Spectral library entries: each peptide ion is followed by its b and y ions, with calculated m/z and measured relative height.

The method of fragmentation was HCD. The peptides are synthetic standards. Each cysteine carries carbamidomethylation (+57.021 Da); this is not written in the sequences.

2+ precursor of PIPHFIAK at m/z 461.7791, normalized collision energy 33
-----
147.113 120 = y1
211.144 200 = b2
218.150 90 = y2
296.666 10 = b5++
308.184 70 = y5++
331.234 40 = y3
356.711 320 = y6++
445.256 30 = b4
478.302 270 = y4
592.324 20 = b5
615.361 140 = y5
712.414 999 = y6
825.498 30 = y7
-----

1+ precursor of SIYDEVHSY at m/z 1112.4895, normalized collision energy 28
-----
201.123 40 = b2
269.113 30 = y2
364.187 30 = b3
406.172 999 = y3
479.214 80 = b4
505.241 160 = y4
608.256 260 = b5
634.283 90 = y5
707.325 160 = b6
749.310 80 = y6
844.384 490 = b7
912.373 120 = y7
931.416 340 = b8
-----

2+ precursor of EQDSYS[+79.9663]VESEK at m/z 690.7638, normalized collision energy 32
-----
147.113 490 = y1
258.108 300 = b2
276.155 200 = y2
363.187 999 = y3
492.230 929 = y4
591.298 470 = y5
1008.392 390 = y8
1123.419 400 = y9
-----

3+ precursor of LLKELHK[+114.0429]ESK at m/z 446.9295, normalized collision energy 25
-----
147.113 10 = y1
227.175 80 = b2
234.145 70 = y2
363.187 20 = y3
367.732 30 = b6++
371.696 30 = y5++
428.238 100 = y6++
484.313 30 = b4
488.801 10 = b7++
492.759 60 = y7++
553.322 50 = b8++
556.807 999 = y8++
596.838 20 = b9++
605.325 90 = y4
613.349 559 = y9++
742.384 30 = y5
855.468 20 = y6
984.511 50 = y7
-----

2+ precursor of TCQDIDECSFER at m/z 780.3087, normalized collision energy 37
-----
175.119 539 = y1
262.086 709 = b2
304.162 100 = y2
390.144 50 = b3
451.230 90 = y3
505.171 170 = b4
538.262 260 = y4
698.293 529 = y5
827.335 879 = y6
942.362 999 = y7
1055.446 559 = y8
1170.473 669 = y9
1298.532 320 = y10
-----

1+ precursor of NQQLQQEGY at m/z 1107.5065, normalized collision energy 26
-----
182.081 20 = y1
239.103 50 = y2
243.109 360 = b2
368.145 90 = y3
371.167 999 = b3
484.251 989 = b4
496.204 230 = y4
612.310 619 = b5
624.262 450 = y5
737.346 300 = y6
740.369 529 = b6
865.405 200 = y7
869.411 679 = b7
926.433 140 = b8
993.464 50 = y8
-----

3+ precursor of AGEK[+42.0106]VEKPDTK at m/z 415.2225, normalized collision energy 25
-----
129.066 100 = b2
147.113 40 = y1
230.624 20 = y4++
248.160 480 = y2
258.108 20 = b3
294.671 20 = y5++
359.193 10 = y6++
408.727 40 = y7++
428.214 60 = b4
460.240 120 = y4
493.779 180 = y8++
498.753 80 = b9++
527.282 40 = b5
558.301 240 = y9++
586.812 999 = y10++
588.335 40 = y5
656.325 40 = b6
717.378 60 = y6
784.420 20 = b7
816.446 60 = y7
-----

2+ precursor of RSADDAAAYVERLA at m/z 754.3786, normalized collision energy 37
-----
203.139 90 = y2
244.140 40 = b2
315.178 70 = b3
344.156 80 = b7++
359.240 410 = y3
379.675 100 = b8++
430.204 809 = b4
461.207 50 = b9++
488.283 70 = y4
545.231 999 = b5
587.351 60 = y5
616.269 100 = b6
653.313 480 = b12++
687.306 230 = b7
709.855 80 = b13++
750.414 120 = y6
758.343 659 = b8
821.452 140 = y7
892.489 240 = y8
921.406 549 = b9
963.526 899 = y9
1020.474 180 = b10
1078.553 579 = y10
1149.517 220 = b11
1193.580 100 = y11
1264.617 120 = y12
1351.649 220 = y13
-----

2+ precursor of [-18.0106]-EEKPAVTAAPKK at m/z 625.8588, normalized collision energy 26
-----
147.113 220 = y1
241.082 10 = b2
275.208 50 = y2
369.177 170 = b3
372.261 460 = y3
441.774 160 = y9++
443.298 110 = y4
466.230 80 = b4
505.821 160 = y10++
514.335 100 = y5
537.267 120 = b5
615.382 470 = y6
636.335 380 = b6
714.451 140 = y7
737.383 40 = b7
785.488 110 = y8
808.420 80 = b8
879.457 330 = b9
882.541 999 = y9
976.510 20 = b10
1104.605 160 = b11
-----

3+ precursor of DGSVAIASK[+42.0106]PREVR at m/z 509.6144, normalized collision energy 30
-----
173.056 60 = b2
175.119 40 = y1
260.088 140 = b3
274.187 130 = y2
359.156 20 = b4
430.193 40 = b5
457.264 90 = y7++
492.783 310 = y8++
549.325 490 = y9++
584.844 999 = y10++
634.378 210 = y11++
677.894 50 = y12++
-----

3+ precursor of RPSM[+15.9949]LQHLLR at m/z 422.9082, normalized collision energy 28
-----
175.119 176 = y1
244.618 59 = b4++
254.161 88 = b2
269.677 382 = y4++
288.203 264 = y2
301.160 29 = b5++
341.193 59 = b3
365.189 29 = b6++
401.287 676 = y3
433.719 206 = b7++
488.229 411 = b4
490.261 59 = b8++
538.346 999 = y4
546.803 29 = b9++
555.808 118 = y9++
601.313 235 = b5
666.405 206 = y5
729.371 206 = b6
-----

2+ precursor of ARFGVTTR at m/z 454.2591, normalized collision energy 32
-----
175.119 709 = y1
228.146 220 = b2
377.214 230 = y3
432.235 490 = b4
476.283 150 = y4
531.304 320 = b5
533.304 639 = y5
632.352 659 = b6
680.373 999 = y6
733.399 200 = b7
-----

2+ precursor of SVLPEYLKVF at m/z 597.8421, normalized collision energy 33
-----
166.086 190 = y1
187.108 989 = b2
265.155 70 = y2
300.192 120 = b3
393.250 200 = y3
397.245 10 = b4
448.250 999 = y7++
504.792 110 = y8++
506.334 80 = y4
669.397 180 = y5
798.440 130 = y6
802.435 10 = b7
895.492 529 = y7
1008.576 90 = y8
1029.598 20 = b9
-----